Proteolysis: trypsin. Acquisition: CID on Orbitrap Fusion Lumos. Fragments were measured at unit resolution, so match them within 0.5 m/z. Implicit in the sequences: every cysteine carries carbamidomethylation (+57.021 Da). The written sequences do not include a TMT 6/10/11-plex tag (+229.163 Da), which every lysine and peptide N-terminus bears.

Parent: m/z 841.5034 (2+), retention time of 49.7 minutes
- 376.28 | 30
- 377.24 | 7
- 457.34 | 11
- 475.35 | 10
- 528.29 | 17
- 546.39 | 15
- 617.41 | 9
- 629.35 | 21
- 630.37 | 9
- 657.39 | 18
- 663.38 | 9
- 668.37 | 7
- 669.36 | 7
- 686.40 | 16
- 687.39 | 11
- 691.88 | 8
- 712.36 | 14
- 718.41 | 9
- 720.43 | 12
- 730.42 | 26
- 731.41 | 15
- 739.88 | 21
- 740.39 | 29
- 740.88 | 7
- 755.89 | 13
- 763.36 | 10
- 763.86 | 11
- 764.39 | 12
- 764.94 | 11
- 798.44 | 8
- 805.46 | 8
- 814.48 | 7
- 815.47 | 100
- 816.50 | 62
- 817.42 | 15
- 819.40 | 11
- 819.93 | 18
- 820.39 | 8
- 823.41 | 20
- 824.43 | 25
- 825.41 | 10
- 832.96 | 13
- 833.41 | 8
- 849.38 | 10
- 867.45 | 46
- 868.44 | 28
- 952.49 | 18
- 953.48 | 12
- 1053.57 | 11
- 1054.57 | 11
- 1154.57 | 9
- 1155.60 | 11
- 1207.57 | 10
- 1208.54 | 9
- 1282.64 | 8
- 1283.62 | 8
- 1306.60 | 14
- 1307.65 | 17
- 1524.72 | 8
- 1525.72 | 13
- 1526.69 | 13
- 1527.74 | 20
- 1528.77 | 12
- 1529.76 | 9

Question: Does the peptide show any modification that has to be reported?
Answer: No.

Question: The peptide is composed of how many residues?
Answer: 13 amino acid residues.

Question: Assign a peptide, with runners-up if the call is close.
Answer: GLGATTHPTAAVK, probability 99%

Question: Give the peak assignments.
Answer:
  376.28 y1
  377.24 y1 isotope
  457.34 b3 or y2-18
  475.35 y2
  528.29 b4
  546.39 y3
  617.41 y4
  629.35 b5
  630.37 b5 isotope
  712.36 b6-18
  718.41 y5
  730.42 b6
  731.41 b6 isotope
  798.44 y6-17
  815.47 y6
  816.50 y6 isotope
  833.41 precursor-17^2
  849.38 b7-18
  867.45 b7
  868.44 b7 isotope
  952.49 y7
  953.48 y7 isotope
  1053.57 y8
  1154.57 y9
  1207.57 b11
  1208.54 b11 isotope
  1282.64 y11
  1283.62 y11 isotope
  1306.60 b12

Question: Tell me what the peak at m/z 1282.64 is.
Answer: At m/z 1282.64: y11, corresponding to the last 11 residues (GATTHPTAAVK), charge 1+.

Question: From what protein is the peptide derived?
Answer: Hexokinase-2 (HK2, P52789, Homo sapiens), residues 50 to 62.

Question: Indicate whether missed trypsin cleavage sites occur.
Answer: No missed sites.